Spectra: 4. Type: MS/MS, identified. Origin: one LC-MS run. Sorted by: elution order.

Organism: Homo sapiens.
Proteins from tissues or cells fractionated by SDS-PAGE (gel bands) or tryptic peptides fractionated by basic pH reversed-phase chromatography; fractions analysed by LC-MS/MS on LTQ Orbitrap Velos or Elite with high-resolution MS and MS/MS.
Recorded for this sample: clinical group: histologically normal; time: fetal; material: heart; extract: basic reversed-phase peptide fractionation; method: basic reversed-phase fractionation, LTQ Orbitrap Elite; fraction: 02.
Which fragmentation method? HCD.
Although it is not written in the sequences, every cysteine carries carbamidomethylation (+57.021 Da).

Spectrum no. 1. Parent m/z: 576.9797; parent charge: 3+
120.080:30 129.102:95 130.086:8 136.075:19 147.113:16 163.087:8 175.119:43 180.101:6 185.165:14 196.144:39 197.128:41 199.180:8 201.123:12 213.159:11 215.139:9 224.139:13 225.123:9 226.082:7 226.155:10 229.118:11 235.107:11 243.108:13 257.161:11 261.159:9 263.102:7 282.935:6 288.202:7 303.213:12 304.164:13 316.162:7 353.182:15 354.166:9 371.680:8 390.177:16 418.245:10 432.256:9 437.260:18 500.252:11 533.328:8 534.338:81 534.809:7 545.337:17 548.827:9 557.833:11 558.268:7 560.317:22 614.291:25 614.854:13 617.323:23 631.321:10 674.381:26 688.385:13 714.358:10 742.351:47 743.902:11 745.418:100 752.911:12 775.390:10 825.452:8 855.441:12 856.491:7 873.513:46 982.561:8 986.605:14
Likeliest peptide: [Gln->pyro-Glu]-QLEFNQIKAEIERK
Probability correct: 0.99
Elemental formula: C77H125N21O24
Matched peaks: imm(F) (120.080) | y1-H2O (129.102) | y1-NH3 (130.086) | y1 (147.113) | a2 (197.128) | b2 (225.123) | y2 (303.213) | b3 (354.166) | internal FNQ (390.177) | y3 (432.256) | y7++ (437.260) | y4 (545.337) | y9-H2O++ (548.827) | y9++ (557.833) | y10++ (614.854) | y5 (674.381) | y11++ (688.385) | y12-H2O++ (743.902) | y6 (745.418) | y12++ (752.911) | y7-NH3 (856.491) | y7 (873.513) | y8 (986.605)

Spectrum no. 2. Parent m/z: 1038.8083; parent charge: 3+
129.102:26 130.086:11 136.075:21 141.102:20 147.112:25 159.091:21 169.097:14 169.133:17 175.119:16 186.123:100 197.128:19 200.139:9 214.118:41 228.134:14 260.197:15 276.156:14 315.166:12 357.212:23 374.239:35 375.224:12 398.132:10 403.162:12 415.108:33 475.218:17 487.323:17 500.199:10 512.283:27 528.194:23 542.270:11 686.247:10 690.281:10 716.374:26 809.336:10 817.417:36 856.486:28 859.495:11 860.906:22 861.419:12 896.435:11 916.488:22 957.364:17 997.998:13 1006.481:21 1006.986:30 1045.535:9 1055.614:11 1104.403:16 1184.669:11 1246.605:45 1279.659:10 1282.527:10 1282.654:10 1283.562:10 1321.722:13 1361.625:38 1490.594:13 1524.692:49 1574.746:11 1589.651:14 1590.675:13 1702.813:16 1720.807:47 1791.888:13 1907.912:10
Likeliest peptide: NVTSDGM[Oxidation]SLTWDAPVYDGGSEVTGFHVEK
Probability correct: 0.99
Elemental formula: C135H200N34O49S
From protein: Titin (TTN, Q8WZ42)
Matched peaks: y1-H2O (129.102) | y1-NH3 (130.086) | imm(Y) (136.075) | internal AP-CO (141.102) | y1 (147.112) | imm(W) (159.091) | internal AP (169.097) | internal PV-CO (169.133) | a2 (186.123) | internal PV (197.128) | b2 (214.118) | y2 (276.156) | b3 (315.166) | y3-H2O (357.212) | y3 (375.224) | internal TWD (403.162) | internal PVYD (475.218) | b5-NH3 (500.199) | y4 (512.283) | y6 (716.374) | y7 (817.417) | y16++ (860.906) | y17++ (896.435) | y8 (916.488) | y9 (1045.535) | y12 (1246.605) | y13 (1361.625) | y14 (1524.692) | y16-H2O (1702.813) | y16 (1720.807)

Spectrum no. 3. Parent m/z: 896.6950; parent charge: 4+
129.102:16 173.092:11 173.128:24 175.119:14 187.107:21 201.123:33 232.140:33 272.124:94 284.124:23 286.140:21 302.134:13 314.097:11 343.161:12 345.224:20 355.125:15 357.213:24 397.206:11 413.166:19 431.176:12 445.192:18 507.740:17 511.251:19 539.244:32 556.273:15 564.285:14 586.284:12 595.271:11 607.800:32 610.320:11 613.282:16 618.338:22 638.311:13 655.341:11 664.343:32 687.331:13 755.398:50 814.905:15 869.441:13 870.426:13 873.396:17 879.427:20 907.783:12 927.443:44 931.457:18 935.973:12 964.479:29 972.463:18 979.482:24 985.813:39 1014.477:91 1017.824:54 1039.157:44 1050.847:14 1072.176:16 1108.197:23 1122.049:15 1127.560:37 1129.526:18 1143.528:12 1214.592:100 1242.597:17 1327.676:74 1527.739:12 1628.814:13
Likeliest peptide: VGDLGNVTADKDGVADVSIEDSVISLSGDHCIIGR
Probability correct: 0.99
Elemental formula: C149H247N43O57S
From protein: Superoxide dismutase [Cu-Zn] (SOD1, P00441)
Matched peaks: a2 (129.102) | internal TA (173.092) | internal VT-CO (173.128) | y1 (175.119) | internal VS (187.107) | internal VT (201.123) | y2 (232.140) | b3 (272.124) | internal DVS-H2O (284.124) | internal GDL (286.140) | internal DVS (302.134) | internal GDLG (343.161) | y3 (345.224) | internal EDSV (431.176) | internal SIED (445.192) | y9++ (507.740) | b6-NH3 (539.244) | b6 (556.273) | y10++ (564.285) | y11++ (607.800) | b13-NH3++ (613.282) | y5 (618.338) | b7-NH3 (638.311) | b7 (655.341) | y12++ (664.343) | y6 (755.398) | y15++ (814.905) | y7 (870.426) | y16++ (879.427) | y8 (927.443) | y17++ (935.973) | y18++ (979.482) | y9 (1014.477) | y21++ (1122.049) | y10 (1127.560) | y11 (1214.592) | b13 (1242.597) | y12 (1327.676) | b16 (1527.739) | y15 (1628.814)

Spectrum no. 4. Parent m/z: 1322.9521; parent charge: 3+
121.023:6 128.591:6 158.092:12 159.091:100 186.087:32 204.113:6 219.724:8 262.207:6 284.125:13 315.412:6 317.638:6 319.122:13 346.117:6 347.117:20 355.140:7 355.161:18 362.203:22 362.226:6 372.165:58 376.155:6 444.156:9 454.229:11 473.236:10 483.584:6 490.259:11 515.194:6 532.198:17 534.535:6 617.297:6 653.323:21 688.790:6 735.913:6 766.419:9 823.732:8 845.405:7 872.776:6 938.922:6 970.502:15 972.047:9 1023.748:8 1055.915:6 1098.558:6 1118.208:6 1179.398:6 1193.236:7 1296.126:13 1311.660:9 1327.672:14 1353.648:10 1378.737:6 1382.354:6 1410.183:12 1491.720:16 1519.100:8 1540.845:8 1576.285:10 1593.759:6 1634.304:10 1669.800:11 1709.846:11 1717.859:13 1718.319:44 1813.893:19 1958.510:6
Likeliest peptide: NAWCPADAVYLDSEEERQ[Deamidated]EYVLTQQGFIYQGSAK
Probability correct: 0.85
Other candidates: something unlisted (confidence 0.15)
Elemental formula: C175H256N44O60S
From protein: Protein-glutamine gamma-glutamyltransferase 2 (TGM2, P21980)
Matched peaks: a2 (158.092) | imm(W) (159.091) | b2 (186.087) | internal PAD (284.125) | internal WC-CO (319.122) | internal WC (347.117) | b3-NH3 (355.140) | internal PADA (355.161) | y4 (362.203) | b3 (372.165) | internal CPAD (444.156) | internal PADAV (454.229) | y5-NH3 (473.236) | y5 (490.259) | b4 (532.198) | internal PADAVY (617.297) | y6 (653.323) | y7 (766.419) | y9 (970.502) | y10 (1098.558) | y22++ (1296.126) | y12 (1327.672) | y23++ (1353.648) | y24++ (1410.183) | y25++ (1491.720) | y29++ (1669.800) | y30++ (1718.319) | y16-H2O (1813.893)